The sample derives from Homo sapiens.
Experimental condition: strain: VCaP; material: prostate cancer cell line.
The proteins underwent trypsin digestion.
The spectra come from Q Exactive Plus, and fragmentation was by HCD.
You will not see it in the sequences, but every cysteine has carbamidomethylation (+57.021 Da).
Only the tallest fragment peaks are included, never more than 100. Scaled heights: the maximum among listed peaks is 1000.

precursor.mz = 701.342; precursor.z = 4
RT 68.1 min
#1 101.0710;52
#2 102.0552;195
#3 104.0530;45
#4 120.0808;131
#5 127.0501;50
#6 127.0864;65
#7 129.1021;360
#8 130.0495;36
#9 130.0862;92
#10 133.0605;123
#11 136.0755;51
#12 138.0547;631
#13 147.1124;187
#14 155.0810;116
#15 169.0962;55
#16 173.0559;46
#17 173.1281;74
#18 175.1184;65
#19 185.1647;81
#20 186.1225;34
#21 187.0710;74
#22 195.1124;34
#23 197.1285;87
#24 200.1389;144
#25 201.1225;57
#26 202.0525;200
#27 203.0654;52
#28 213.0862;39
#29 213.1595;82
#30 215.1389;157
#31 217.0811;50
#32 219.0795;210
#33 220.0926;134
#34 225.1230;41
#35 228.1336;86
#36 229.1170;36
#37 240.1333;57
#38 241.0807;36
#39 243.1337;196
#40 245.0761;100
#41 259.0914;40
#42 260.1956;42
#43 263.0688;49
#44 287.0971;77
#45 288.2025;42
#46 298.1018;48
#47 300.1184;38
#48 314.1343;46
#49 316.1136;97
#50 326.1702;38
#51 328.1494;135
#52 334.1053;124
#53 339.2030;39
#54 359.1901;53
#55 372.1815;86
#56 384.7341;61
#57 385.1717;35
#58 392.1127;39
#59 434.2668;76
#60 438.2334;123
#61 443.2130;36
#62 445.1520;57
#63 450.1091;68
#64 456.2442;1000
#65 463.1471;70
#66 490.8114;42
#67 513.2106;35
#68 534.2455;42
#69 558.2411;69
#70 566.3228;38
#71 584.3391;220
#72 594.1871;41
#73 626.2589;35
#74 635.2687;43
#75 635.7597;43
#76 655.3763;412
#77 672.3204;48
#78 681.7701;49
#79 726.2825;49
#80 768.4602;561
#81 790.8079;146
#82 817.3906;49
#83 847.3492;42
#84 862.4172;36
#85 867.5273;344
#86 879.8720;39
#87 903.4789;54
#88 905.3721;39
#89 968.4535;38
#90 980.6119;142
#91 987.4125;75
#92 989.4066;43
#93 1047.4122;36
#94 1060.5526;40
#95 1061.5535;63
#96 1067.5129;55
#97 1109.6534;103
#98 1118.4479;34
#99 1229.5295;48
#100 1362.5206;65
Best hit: AM[+15.9949]DEMN[+0.9840]GKEIEGEEIEIVLAKPPDK 0.85
PTMs: oxidation on M2 and deamidation on N6 | Chemical formula: C119H196N28O45S2 | Explained intensity: 63% | Organism: Homo sapiens
Interpreted peaks:
102.0552,Imm-E
104.0530,Imm-M
129.1021,y(1)-H2O
130.0862,y(1)-NH3
147.1124,y(1)
155.0810,b(2)-CH4SO
173.0559,internal N[+0.9840]G
185.1647,internal IV-CO
186.1225,internal GK
187.0710,internal EG
195.1124,internal PP
200.1389,internal AK
213.0862,internal PD
213.1595,internal IV
215.1389,internal EI-CO
217.0811,internal DE-CO
219.0795,b(2)
225.1230,internal EI-H2O
241.0807,internal EE-H2O
243.1337,internal EI
245.0761,internal DE
259.0914,internal EE
263.0688,internal M[+15.9949]D
298.1018,internal EGE-H2O
316.1136,internal EGE
334.1053,b(3)
359.1901,y(3)
384.7341,y(7)^2+
392.1127,internal M[+15.9949]DE
434.2668,y(8)^2+
438.2334,y(4)-H2O
445.1520,internal EGEE
456.2442,y(4)
463.1471,b(4)
490.8114,y(9)^2+
566.3228,y(5)-H2O
584.3391,y(5)
594.1871,b(5)
655.3763,y(6)
726.2825,b(13)^2+
768.4602,y(7)
790.8079,b(14)^2+
847.3492,b(15)^2+
867.5273,y(8)
980.6119,y(9)
1109.6534,y(10)
1118.4479,b(10)-H2O